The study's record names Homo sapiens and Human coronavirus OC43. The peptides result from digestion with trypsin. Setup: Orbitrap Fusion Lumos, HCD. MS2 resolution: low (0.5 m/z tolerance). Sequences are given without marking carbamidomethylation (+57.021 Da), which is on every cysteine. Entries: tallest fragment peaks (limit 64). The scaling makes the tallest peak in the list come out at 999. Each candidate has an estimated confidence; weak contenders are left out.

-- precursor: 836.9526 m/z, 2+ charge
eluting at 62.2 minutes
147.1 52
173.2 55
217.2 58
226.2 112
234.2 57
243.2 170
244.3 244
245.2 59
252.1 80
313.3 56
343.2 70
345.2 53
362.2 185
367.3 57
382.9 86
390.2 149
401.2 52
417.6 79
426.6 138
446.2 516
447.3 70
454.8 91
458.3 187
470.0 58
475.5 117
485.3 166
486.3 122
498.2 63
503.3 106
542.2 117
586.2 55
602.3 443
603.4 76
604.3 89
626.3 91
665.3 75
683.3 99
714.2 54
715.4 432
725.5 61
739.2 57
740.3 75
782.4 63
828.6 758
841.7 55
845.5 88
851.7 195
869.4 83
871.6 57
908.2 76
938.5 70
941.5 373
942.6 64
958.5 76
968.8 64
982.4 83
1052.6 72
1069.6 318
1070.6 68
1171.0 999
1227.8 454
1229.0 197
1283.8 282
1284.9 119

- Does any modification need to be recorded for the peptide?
  No modification to report.

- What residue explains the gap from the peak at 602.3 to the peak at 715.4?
  A residue mass of 113.1, that of leucine or isoleucine (L/I), matches the observed gap of 113.1.

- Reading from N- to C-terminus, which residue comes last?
  D, that is, aspartate.

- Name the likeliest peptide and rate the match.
  * GANFLTQILLRPGASD | 99%

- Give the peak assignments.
  446.2 (y5); 602.3 (y6); 715.4 (y7); 941.5 (y9); 1069.6 (y10); 1283.8 (y12); 243.2 (b3); 390.2 (b4); 503.3 (b5); 604.3 (b6); 845.5 (b8); 958.5 (b9); 1227.8 (b11); 1052.6 (y10-NH3); 226.2 (b3-NH3); 485.3 (b5-H2O); 586.2 (b6-H2O); 362.2 (a4); 447.3 (y5 iso1); 603.4 (y6 iso1); 942.6 (y9 iso1); 1070.6 (y10 iso1); 1284.9 (y12 iso1)

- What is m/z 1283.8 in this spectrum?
  m/z 1283.8 corresponds to y12, i.e. the last 12 residues (LTQILLRPGASD), charge 1+.

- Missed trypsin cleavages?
  Missed sites: 0.

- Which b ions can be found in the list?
  b3, b4, b5, b6, b8, b9 and b11.